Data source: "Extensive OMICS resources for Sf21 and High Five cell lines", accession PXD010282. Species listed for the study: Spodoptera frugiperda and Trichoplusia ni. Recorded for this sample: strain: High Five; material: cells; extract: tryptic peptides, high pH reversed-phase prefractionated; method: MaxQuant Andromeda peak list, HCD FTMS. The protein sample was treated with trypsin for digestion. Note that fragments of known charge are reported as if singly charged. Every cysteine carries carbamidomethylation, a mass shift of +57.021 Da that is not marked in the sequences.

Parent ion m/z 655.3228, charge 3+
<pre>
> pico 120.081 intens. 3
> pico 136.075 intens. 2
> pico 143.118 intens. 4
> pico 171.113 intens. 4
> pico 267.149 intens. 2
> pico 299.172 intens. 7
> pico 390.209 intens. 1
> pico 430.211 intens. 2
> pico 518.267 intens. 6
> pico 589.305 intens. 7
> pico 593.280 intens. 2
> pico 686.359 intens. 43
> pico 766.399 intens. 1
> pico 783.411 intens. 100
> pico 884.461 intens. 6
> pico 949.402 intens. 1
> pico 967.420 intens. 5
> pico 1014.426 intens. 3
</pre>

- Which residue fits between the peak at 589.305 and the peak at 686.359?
  The observed gap, 97.054, agrees with the residue mass of proline (P), 97.053.

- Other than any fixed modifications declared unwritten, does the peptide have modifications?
  No.

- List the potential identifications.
  AVQMYTSEGLTPPAGAGASR, 99%

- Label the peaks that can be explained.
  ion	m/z
y9	783.411
y8	686.359
y7	589.305
b3	299.172
y6	518.267
y10	884.461
b9	967.420
a2	143.118
b2	171.113
b4	430.211
immonium Y	136.075
b5	593.280
y4	390.209
b9-H2O	949.402

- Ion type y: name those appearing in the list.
  y4, y6, y7, y8, y9 and y10.

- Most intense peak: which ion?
  It is y9 at m/z 783.411: the last 9 residues (PPAGAGASR), charge 1+.

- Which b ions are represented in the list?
  b2, b3, b4, b5 and b9.

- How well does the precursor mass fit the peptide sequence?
  Error -0.2 ppm vs. calculated m/z 655.3229.